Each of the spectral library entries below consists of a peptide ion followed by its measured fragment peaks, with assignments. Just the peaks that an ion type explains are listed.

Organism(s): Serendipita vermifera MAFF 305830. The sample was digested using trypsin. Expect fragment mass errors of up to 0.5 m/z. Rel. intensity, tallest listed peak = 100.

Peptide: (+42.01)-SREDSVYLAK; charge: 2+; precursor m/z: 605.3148
218.3  12 y2+
331.3  17 y3+
494.4  16 y4+
530.3  60 b4+
680.4  30 y6+
681.4  11 y6+ isotope
716.3  61 b6+
717.3  12 b6+ isotope
879.5  88 b7+
880.6  39 b7+ isotope
992.5  87 b8+
993.6  21 b8+ isotope
1063.5  100 b9+
1064.5  24 b9+ isotope
How sure: 99%